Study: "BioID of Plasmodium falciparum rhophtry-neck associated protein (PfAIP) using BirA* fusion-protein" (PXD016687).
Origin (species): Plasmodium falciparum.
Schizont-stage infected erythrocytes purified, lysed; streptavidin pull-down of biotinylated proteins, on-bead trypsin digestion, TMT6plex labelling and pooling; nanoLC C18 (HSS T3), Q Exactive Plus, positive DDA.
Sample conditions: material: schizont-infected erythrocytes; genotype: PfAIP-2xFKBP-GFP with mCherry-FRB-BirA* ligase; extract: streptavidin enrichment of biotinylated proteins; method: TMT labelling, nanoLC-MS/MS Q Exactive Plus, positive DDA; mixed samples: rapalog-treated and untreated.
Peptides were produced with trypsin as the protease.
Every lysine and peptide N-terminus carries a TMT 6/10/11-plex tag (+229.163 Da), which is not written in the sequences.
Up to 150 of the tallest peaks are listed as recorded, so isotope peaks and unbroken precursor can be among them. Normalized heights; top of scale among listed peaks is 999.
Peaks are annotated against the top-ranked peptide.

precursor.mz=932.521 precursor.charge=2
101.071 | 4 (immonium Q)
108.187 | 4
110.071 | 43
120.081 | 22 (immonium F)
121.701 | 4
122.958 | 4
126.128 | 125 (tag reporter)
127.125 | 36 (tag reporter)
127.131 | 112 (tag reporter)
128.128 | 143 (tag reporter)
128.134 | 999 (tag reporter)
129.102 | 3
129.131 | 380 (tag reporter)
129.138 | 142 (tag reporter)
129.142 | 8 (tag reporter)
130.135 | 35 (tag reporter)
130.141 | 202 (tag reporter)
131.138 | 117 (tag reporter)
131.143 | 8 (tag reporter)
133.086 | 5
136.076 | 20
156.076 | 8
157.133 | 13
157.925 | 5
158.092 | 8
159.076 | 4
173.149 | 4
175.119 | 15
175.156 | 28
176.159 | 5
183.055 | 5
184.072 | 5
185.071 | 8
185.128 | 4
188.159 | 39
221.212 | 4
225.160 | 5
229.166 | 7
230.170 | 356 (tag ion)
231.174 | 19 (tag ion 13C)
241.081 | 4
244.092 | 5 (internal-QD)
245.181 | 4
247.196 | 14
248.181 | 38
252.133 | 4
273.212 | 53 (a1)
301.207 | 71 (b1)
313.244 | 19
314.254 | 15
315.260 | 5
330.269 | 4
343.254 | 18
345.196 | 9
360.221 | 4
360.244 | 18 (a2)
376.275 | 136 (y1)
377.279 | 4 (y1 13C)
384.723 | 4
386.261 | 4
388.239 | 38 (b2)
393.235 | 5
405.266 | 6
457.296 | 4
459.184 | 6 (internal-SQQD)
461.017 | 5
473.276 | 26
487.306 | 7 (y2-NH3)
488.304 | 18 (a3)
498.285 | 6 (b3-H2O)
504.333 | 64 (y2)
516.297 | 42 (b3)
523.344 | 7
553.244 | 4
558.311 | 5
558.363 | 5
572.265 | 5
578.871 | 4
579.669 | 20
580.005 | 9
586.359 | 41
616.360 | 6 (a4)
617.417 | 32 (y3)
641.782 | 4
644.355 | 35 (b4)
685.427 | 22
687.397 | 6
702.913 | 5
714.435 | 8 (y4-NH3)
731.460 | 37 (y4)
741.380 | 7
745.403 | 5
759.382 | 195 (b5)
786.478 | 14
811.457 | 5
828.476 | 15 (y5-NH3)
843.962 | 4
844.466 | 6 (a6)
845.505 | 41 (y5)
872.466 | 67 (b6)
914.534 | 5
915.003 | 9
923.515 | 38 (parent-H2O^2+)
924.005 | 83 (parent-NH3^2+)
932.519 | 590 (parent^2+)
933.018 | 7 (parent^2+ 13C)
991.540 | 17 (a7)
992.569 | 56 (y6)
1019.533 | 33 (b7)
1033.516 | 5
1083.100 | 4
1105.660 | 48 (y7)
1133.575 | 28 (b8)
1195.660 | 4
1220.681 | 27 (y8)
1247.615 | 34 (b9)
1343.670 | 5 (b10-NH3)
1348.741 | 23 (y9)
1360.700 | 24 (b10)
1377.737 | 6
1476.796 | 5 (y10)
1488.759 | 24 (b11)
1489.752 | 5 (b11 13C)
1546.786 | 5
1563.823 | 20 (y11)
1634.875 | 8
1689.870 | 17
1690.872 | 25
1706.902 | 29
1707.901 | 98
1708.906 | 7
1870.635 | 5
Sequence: ASQQDIFNNLQK
Confidence: 99%
Modifications: only the fixed ones
Share of listed intensity explained: 85%
Bond coverage: 11 of 11
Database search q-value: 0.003
Protein: CST complex subunit STN1 (PF3D7_1132300, Q8II42)
Organism: Plasmodium falciparum
Measured neutral mass: 1863.027 Da
Termini: one end was not made by the enzyme
Stretches of unproven order: none